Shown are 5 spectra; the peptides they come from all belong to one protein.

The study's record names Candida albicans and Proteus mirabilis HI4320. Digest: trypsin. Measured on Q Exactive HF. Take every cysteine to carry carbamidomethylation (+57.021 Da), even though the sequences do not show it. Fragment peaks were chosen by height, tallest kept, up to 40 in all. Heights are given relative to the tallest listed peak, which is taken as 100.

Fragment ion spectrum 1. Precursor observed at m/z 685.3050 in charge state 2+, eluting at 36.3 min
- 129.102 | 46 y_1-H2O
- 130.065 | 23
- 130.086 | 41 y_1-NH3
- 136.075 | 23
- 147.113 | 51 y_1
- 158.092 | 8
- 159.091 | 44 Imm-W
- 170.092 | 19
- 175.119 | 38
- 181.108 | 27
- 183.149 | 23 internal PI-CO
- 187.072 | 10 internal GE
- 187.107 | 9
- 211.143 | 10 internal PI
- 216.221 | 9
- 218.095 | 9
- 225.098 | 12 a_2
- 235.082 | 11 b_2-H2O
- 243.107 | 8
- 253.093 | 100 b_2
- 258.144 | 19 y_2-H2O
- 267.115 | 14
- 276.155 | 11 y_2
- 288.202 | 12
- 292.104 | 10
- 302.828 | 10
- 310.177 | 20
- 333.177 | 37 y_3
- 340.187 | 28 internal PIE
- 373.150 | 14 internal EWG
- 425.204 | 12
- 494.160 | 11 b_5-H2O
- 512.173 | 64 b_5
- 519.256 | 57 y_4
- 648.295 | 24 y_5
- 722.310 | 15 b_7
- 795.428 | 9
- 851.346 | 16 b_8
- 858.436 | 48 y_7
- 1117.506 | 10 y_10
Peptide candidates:
1. HDSGDPIEWGEK (0.99)

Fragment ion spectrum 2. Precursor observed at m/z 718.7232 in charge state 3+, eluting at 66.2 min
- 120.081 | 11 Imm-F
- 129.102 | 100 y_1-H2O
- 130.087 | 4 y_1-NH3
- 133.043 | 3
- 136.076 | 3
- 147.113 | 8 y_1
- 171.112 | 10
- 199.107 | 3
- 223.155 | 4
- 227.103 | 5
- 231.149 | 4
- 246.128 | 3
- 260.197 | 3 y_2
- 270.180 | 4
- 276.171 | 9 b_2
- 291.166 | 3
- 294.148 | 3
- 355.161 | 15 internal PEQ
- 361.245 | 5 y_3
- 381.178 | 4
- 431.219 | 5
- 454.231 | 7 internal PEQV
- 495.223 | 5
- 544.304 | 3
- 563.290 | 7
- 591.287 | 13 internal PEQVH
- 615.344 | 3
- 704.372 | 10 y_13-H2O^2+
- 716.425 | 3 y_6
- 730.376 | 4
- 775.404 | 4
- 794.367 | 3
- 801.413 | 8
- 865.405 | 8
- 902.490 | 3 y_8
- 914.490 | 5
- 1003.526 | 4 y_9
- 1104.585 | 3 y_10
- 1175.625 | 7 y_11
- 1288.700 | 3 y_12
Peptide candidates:
1. FKPEQVHIATTADNQLTIK (0.99)
Apparently also in the isolation window: LGAGCLADAINSM(+15.99)K (2+, m/z 718.85): b_2 171.112, y_2 294.148, y_3 381.178, y_4 495.223, y_7 794.367, y_8 865.405

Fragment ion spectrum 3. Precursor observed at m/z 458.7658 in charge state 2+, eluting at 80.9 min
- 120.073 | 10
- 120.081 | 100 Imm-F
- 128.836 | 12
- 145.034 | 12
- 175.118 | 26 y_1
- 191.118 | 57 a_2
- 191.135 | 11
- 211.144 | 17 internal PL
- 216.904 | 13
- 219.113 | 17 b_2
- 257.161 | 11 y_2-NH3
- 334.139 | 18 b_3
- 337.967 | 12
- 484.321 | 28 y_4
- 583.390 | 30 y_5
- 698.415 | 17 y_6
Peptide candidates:
1. AFDVPLVR (0.99)

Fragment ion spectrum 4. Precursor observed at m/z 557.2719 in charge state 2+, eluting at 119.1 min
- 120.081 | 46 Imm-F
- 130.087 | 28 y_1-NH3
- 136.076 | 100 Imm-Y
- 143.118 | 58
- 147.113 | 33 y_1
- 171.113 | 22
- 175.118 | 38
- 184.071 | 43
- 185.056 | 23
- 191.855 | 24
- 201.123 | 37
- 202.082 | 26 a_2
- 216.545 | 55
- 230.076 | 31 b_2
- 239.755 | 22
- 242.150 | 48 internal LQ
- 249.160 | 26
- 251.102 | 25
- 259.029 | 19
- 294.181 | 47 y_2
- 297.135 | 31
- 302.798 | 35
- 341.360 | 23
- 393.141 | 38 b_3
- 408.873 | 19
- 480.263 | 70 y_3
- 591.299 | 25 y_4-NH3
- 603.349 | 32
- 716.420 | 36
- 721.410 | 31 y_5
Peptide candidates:
1. NDYLQWFK (0.99)

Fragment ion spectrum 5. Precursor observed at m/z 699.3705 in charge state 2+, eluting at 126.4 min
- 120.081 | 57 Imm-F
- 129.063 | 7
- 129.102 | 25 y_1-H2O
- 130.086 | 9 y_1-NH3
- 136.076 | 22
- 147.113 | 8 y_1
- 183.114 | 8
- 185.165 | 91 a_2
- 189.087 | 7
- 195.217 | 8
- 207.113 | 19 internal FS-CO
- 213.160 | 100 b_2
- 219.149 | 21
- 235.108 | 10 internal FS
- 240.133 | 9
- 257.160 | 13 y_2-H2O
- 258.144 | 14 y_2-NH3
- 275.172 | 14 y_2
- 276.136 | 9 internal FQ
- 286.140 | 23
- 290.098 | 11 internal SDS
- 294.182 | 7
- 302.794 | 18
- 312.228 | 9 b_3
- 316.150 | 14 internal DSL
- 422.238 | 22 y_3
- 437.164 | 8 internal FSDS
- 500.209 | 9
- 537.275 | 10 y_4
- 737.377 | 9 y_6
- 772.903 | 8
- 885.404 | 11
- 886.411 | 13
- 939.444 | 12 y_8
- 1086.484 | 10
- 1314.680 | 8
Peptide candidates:
1. VLVFSDSLDFQK (0.99)

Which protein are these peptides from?
Nicotinate phosphoribosyltransferase (pncB, B4EVC0, Proteus mirabilis).

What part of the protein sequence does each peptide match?
NDYLQWFK (82-89), FKPEQVHIATTADNQLTIK (93-111), HDSGDPIEWGEK (286-297), VLVFSDSLDFQK (313-324), AFDVPLVR (394-401).

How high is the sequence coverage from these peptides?
15% of the sequence (59 out of 404 residues).